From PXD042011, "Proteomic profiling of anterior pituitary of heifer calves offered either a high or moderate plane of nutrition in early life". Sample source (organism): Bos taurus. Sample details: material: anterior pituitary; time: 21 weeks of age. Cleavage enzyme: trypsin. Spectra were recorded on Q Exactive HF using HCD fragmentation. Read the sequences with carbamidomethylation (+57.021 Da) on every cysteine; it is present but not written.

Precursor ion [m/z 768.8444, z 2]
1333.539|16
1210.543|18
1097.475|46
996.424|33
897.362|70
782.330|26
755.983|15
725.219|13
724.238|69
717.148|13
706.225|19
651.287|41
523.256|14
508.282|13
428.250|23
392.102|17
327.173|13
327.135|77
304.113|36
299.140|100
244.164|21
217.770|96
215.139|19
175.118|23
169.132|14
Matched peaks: 175.118 = y1+ | 215.139 = internal-LT | 299.140 = a2+ | 327.135 = b2+ | 523.256 = b4-H2O+ | 651.287 = y6+ | 782.330 = y7+ | 897.362 = y8+ | 996.424 = y9+ | 1097.475 = y10+ | 1210.543 = y11+
Putative peptide: YYLTVDMGSTACR
Match probability: 0.99
Elemental formula: C65H101N17O22S2 | Error: -0.4 ppm | Matched intensity: 55% | From protein: Cystatin E/M (CST6, Q5DPW9) | Position in protein: 87-99 | Neutral mass: 1535.674 Da | Order not fixed by the main ion series: G8-C12